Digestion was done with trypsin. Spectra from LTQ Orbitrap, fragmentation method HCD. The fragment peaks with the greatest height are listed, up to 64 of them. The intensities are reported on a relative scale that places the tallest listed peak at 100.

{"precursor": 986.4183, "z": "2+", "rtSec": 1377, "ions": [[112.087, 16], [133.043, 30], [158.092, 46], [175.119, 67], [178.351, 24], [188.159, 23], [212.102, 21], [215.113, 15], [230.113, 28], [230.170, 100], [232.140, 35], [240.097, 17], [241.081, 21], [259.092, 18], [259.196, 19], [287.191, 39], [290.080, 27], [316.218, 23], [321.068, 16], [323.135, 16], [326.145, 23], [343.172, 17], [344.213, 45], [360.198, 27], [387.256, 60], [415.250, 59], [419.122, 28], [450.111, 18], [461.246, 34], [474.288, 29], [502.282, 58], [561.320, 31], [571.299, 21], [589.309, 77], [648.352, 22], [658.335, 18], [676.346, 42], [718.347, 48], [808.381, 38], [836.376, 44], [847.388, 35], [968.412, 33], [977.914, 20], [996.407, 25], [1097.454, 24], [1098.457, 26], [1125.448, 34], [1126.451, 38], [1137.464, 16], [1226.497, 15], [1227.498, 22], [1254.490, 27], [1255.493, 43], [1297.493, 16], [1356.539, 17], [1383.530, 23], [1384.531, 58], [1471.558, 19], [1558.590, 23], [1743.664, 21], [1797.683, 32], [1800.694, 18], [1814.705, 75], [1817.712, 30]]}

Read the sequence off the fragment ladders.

Precursor (2+) at m/z 986.4183: neutral mass 1970.822 Da.

We read the y series from the C-terminus, starting from water plus a proton (19.018):
y1 175.119: +156.101 = R
y2 232.140: +57.021 = G
y3 360.198: +128.058 = Q
y4 461.246: +101.048 = T
y6 718.347: +257.101 = a gap that fits A + W, or C(+57.02) + P, or E + Q (order open)
y7 847.388: +129.041 = E
Gap between the last y ion and the whole peptide (MH+): 1124.44 = a gap (residues unknown)

Take a proton (1.007) as the start and read the b series from the N-terminus:
b1 287.191: +286.184 = G with the terminal +229.16
b2 344.213: +57.022 = G
b3 415.250: +71.037 = A
b4 502.282: +87.032 = S
b5 589.309: +87.027 = S
b6 676.346: +87.037 = S
b7 836.376: +160.030 = C(+57.02)
b8 996.407: +160.031 = C(+57.02)
b9 1125.448: +129.041 = E
b10 1254.490: +129.042 = E
b11 1383.530: +129.040 = E

The complement of y 461.246 lies 128.06 from b 1383.530: Q

With a calculated mass of 1970.826 Da, (tmt)-GGASSSC(cam)C(cam)EEEQTQGR is the matched peptide.

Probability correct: 0.99
Interpreted peaks: y1 175.119 | y2 232.140 | y3 360.198 | y4 461.246 | y6 718.347 | y7 847.388 | b1 287.191 | b2 344.213 | b3 415.250 | b4 502.282 | b5 589.309 | b6 676.346 | b7 836.376 | b8 996.407 | b9 1125.448 | b10 1254.490 | b11 1383.530 | y1-NH3 158.092 | y2-NH3 215.113 | y3-NH3 343.172 | b5-H2O 571.299 | b6-H2O 658.335 | a1 259.196 | a2 316.218 | a3 387.256 | a4 474.288 | a5 561.320 | a6 648.352 | a7 808.381 | a8 968.412 | a9 1097.454 | a10 1226.497 | p-NH3++ 977.914 | internal-QT-H2O 212.102 | internal-QT 230.113 | internal-EE-H2O 241.081 | internal-EE 259.092 | internal-C(cam)E 290.080 | internal-C(cam)C(cam) 321.068 | internal-C(cam)EE 419.122 | internal-C(cam)C(cam)E 450.111 | R-NH3 immonium 112.087 | C(cam) immonium 133.043 | intact tag 230.170 | a9 M+1 1098.457 | b9 M+1 1126.451 | a10 M+1 1227.498